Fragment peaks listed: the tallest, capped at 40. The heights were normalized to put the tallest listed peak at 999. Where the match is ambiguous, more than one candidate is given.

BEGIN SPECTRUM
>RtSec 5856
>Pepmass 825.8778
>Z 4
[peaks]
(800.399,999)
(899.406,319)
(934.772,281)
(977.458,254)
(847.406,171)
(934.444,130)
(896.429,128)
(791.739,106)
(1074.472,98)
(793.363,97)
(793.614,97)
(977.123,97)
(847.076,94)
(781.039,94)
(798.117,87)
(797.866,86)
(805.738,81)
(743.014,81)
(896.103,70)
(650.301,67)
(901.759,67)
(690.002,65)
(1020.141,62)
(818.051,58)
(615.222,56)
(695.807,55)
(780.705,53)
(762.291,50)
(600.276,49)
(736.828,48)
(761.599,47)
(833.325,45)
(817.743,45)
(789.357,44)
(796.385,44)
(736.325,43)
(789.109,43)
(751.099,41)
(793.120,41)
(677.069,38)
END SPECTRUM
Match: [Acetyl]-AEEQDFAQLC[Carbamidomethyl]RLPTQPSHSHC[Carbamidomethyl]VNNTYR
Conf.: 0.90
Mods: acetylation on the N-terminus, carbamidomethylation on C10 and carbamidomethylation on C21 | Mass error: -0.5 ppm | Intensity explained: 52% | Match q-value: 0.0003 | From protein: Kelch-like protein 22 (Klhl22, Q99JN2) | Protein positions: 2-28 | Species: Mus musculus | Stretches of unproven order: A1-E2, C10-R11, P13-Q15, P16-R27
Peak identities: 736.33 y12^2+, 899.41 y15^2+, 743.01 y18^3+, 780.71 y19^3+, 847.08 y21^3+, 896.10 y22^3+, 934.44 y23^3+, 977.12 y24^3+, 1020.14 y25^3+, 615.22 b5, 762.29 b6, 833.33 b7, 1074.47 b9, 695.81 b11^2+, 650.30 y5-NH3, 736.83 y12^2+ isotope, 781.04 y19^3+ isotope, 847.41 y21^3+ isotope, 896.43 y22^3+ isotope, 934.77 y23^3+ isotope, 977.46 y24^3+ isotope

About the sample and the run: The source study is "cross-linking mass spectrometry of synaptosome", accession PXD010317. Biological source: Mus musculus. Conditions of this sample: run type: fraction series; strain: C57BL/6; material: hippocampus; extract: synaptosome fraction; treatment: DSSO cross-linking; fraction: SCX fraction 18. The digest was prepared with trypsin. Mass spectrometer LTQ Orbitrap Elite, fragmentation CID.